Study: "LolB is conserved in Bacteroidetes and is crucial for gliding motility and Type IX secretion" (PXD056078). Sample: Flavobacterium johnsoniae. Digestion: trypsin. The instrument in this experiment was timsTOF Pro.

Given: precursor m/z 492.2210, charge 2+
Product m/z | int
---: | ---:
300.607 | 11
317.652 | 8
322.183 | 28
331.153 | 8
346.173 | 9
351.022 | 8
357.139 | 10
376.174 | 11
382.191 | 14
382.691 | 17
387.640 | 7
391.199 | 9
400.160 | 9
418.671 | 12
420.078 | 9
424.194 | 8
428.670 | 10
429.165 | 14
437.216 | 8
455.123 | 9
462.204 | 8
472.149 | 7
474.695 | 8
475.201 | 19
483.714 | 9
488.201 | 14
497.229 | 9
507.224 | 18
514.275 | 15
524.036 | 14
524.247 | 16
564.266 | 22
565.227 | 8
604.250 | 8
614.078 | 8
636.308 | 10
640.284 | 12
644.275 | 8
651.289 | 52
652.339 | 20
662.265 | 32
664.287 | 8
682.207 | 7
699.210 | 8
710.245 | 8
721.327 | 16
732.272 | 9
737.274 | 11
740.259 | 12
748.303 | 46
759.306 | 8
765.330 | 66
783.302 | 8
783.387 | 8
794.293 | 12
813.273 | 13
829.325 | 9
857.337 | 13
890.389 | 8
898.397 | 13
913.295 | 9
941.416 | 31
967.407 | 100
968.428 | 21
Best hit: SDEKSDFR (90%)
Intensity explained: 16%
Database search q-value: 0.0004
Fragment matches:
  662.265 b6
  322.183 y2
  652.339 y5
  507.224 y4-17
  524.247 y4
  382.191 y6-18^2
  483.714 parent-17^2
  391.199 y6^2
  437.216 y3